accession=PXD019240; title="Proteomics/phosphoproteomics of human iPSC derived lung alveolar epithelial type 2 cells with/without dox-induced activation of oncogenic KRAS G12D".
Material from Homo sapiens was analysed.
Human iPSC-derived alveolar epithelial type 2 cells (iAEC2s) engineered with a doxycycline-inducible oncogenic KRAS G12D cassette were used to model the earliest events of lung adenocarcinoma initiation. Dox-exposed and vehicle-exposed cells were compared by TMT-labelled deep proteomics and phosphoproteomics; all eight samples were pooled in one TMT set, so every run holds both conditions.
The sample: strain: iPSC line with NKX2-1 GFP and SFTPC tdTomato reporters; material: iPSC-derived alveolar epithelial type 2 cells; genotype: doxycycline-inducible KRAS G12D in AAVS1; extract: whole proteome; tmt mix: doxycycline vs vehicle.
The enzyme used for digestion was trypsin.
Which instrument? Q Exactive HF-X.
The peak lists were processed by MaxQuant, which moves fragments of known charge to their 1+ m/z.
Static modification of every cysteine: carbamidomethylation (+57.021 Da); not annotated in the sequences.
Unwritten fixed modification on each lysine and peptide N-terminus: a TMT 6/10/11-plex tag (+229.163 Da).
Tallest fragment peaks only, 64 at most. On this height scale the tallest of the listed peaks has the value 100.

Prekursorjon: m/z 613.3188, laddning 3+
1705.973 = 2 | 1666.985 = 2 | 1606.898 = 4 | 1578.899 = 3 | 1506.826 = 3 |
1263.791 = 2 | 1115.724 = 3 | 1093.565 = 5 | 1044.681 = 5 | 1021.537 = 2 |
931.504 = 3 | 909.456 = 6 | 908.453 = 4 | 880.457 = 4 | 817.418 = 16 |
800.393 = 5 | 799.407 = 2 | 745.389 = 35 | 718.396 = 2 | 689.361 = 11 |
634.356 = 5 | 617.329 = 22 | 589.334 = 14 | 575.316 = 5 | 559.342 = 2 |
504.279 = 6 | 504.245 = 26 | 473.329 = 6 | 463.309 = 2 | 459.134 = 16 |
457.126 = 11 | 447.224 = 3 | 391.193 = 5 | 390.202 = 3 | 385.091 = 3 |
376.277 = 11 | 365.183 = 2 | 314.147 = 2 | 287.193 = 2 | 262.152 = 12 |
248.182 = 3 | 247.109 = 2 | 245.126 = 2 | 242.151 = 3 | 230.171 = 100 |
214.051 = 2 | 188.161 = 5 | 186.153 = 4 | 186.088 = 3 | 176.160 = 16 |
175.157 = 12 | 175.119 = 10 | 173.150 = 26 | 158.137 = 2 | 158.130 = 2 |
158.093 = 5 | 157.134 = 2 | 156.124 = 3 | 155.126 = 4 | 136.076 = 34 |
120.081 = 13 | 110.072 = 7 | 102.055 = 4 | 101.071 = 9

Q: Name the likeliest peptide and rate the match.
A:
1) CGGIQYLQNAIESR (0.99)

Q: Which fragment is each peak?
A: cleaved tag = 230.17; b5 = 745.39; imm. Y = 136.08; b3 = 504.25; b4 = 617.33; y7 = 817.42; a4 = 589.33; y2 = 262.15; y6 = 689.36; y1 = 175.12; imm. Q = 101.07; y4 = 504.28; y1-NH3 = 158.09; y3 = 391.19; y5 = 575.32; y7-NH3 = 800.39; y9 = 1093.57; imm. E = 102.06; a6 = 880.46; b6 = 908.45; b1 = 390.20; b2 = 447.22; internal QNA = 314.15; y2-NH3 = 245.13; y7-H2O = 799.41; b7 = 1021.54

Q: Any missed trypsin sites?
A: There are none.

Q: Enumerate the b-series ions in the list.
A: b1, b2, b3, b4, b5, b6 and b7.